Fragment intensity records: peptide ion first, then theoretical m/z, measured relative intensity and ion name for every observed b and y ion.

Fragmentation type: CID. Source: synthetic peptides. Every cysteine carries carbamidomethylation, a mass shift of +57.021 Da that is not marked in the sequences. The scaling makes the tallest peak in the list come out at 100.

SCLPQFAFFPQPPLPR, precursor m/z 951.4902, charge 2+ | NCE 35
272.172 1 y2
361.154 3 b3
385.256 2 y3
458.207 1 b4
482.309 3 y4
579.361 45 y5
585.327 1 y10++
586.265 4 b5
658.861 2 y11++
707.420 5 y6
722.890 2 y12++
733.334 9 b6
771.417 59 y13++
804.371 100 b7
827.959 16 y14++
907.974 15 y15++
1098.609 85 y9
1169.647 31 y10
1195.560 3 b10
1316.715 12 y11
1323.619 41 b11
1420.672 2 b12
1444.774 2 y12
1541.826 14 y13
1630.809 10 b14
1727.861 1 b15

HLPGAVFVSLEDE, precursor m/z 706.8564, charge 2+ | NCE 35
251.150 2 b2
263.087 11 y2
392.130 11 y3
411.237 2 b8++
454.753 3 b9++
476.262 6 b5
505.214 13 y4
511.295 3 b10++
575.330 60 b6
592.246 59 y5
633.330 22 b12++
691.314 31 y6
722.398 19 b7
821.467 100 b8
838.383 39 y7
908.499 17 b9
937.451 6 y8
1008.488 6 y9
1021.583 22 b10
1065.510 1 y10
1150.625 27 b11
1162.563 4 y11
1265.652 4 b12

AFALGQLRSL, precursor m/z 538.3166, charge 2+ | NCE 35
219.134 40 y2
290.150 42 b3
308.692 1 y5++
337.203 1 y6++
375.235 45 y3
393.745 6 y7++
403.234 45 b4
429.264 45 y8++
460.255 18 b5
472.769 38 b9++
488.319 35 y4
502.798 18 y9++
588.314 14 b6
616.378 22 y5
673.399 100 y6
701.398 22 b7
786.483 32 y7
857.499 90 b8
944.531 6 b9

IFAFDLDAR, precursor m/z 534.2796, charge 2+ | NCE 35
175.119 1 y1
246.156 7 y2
261.160 30 b2
332.197 11 b3
361.183 7 y3
404.203 2 y7++
474.267 8 y4
477.738 6 y8++
479.265 4 b4
589.294 13 y5
594.292 6 b5
707.376 5 b6
736.362 28 y6
807.400 100 y7
822.403 5 b7
893.440 2 b8
954.468 6 y8

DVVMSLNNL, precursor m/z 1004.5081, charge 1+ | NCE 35
314.171 3 b3
360.188 2 y3
445.212 4 b4
473.272 7 y4
532.244 9 b5
560.304 23 y5
645.328 20 b6
691.344 43 y6
759.371 26 b7
790.413 29 y7
873.413 100 b8
889.481 8 y8

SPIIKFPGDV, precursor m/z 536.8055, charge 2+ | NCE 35
185.092 8 b2
233.113 3 y2
270.181 4 b5++
298.176 34 b3
387.187 37 y4
388.221 5 y7++
392.242 2 b7++
411.260 30 b4
420.753 5 b8++
444.763 35 y8++
478.266 100 b9++
493.289 46 y9++
662.351 81 y6
686.424 24 b6
775.435 83 y7
783.476 2 b7
840.498 6 b8
888.519 40 y8
955.525 14 b9

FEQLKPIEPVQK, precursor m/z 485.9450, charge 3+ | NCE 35
187.624 2 y3++
236.150 5 y4++
275.171 2 y2
277.118 36 b2
323.682 2 b5++
372.208 1 b6++
405.177 11 b3
405.740 43 y7++
428.750 4 b7++
469.787 15 y8++
471.293 34 y4
493.271 3 b8++
518.261 10 b4
526.329 17 y9++
590.358 100 y10++
591.332 84 b10++
600.335 8 y5
646.356 17 b5
654.880 36 y11++
713.419 2 y6
810.472 19 y7
856.493 2 b7
985.535 3 b8

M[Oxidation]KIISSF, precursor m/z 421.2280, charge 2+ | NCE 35
166.086 66 y1
253.118 35 y2
276.138 14 b2
338.689 14 b6++
340.150 52 y3
347.710 4 y6++
389.222 100 b3
453.234 8 y4
502.306 78 b4
566.318 16 y5
589.338 34 b5
676.370 85 b6
694.413 7 y6

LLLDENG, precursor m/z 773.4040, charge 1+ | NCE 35
227.175 6 b2
319.125 3 y3
340.259 10 b3
434.152 31 y4
455.286 47 b4
547.236 65 y5
584.329 81 b5
660.320 30 y6
698.372 100 b6

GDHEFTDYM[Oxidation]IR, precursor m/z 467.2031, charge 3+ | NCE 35
173.056 2 b2
175.119 18 y1
218.123 4 y3++
288.203 63 y2
293.616 5 b5++
299.655 68 y4++
310.115 2 b3
344.140 37 b6++
357.168 44 y5++
401.654 100 b7++
407.692 23 y6++
435.238 91 y3
439.157 7 b4
481.226 1 y7++
483.185 54 b8++
545.747 3 y8++
556.703 43 b9++
586.226 24 b5
598.302 99 y4
613.245 13 b10++
614.277 4 y9++
687.273 27 b6
713.329 60 y5
802.300 31 b7
814.376 3 y6
965.364 2 b8
1112.399 1 b9